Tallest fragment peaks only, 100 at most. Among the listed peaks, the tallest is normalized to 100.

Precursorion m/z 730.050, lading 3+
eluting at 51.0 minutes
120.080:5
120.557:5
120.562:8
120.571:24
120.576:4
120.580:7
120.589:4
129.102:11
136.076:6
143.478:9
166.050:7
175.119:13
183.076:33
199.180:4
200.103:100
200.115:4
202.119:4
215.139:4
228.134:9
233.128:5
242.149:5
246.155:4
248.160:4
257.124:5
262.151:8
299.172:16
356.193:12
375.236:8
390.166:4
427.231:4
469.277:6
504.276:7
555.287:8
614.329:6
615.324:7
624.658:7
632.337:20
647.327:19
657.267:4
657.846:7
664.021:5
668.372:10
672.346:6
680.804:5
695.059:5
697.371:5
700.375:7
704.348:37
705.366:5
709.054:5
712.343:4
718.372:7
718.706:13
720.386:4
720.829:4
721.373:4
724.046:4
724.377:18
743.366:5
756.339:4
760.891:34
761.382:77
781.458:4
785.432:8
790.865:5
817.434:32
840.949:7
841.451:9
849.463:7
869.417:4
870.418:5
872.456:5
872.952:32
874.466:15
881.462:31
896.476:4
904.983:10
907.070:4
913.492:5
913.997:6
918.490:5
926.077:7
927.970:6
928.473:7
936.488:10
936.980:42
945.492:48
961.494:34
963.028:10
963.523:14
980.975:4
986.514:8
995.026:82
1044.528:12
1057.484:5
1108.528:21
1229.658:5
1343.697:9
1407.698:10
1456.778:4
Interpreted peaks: 175.119 [y1], 183.076 [b2-17], 200.103 [b2], 228.134 [QV internal], 242.149 [QL internal], 257.124 [QQ internal], 262.151 [y2], 299.172 [b3], 356.193 [QVQ internal], 375.236 [y3], 427.231 [b4], 469.277 [VQQL internal], 504.276 [y4], 555.287 [b5], 614.329 [b10^2+], 615.324 [y10-64^2+], 632.337 [y5], 647.327 [y10^2+], 657.846 [b11^2+], 668.372 [b6], 672.346 [y11-64^2+], 704.348 [y11^2+], 724.046 [precursor-18^3+], 724.377 [precursor-17^3+], 743.366 [y6-18], 760.891 [y12^2+], 761.382 [y6], 781.458 [b7], 785.432 [y13-64^2+], 817.434 [y13^2+], 849.463 [y14-64^2+], 872.456 [y14-18^2+], 872.952 [y14-17^2+], 874.466 [y7], 881.462 [y14^2+], 913.492 [y15-64^2+], 913.997 [y15-64^2+ 13C], 936.488 [y15-18^2+], 936.980 [y15-17^2+], 945.492 [y15^2+], 961.494 [y8], 963.028 [y16-64^2+], 963.523 [y16-64^2+ 13C], 986.514 [y16-17^2+], 995.026 [y16^2+], 1044.528 [y9-64], 1108.528 [y9], 1343.697 [y11-64], 1407.698 [y11], 1456.778 [y12-64]
First choice: AQVQQLINK(+57.02)M(+15.99)SIEQELSR
Confidence in the match: 90%
Not ruled out: nothing close
Elemental formula: C91H158N28O32S; Explained intensity: 76%; Cleavages seen: 16 of 17; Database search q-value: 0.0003; Residues whose order the peaks leave open: A1-Q2

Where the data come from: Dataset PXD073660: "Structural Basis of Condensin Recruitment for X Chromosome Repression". Biological source: Caenorhabditis elegans. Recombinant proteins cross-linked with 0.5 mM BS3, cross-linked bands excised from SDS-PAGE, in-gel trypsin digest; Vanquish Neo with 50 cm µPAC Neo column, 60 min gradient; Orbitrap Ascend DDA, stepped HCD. Sample conditions: treatment: BS3 cross-linking; dose: 0.5 mM BS3; extract: in-gel trypsin digest of cross-linked bands. Enzyme: trypsin. MS/MS acquired on Orbitrap Ascend.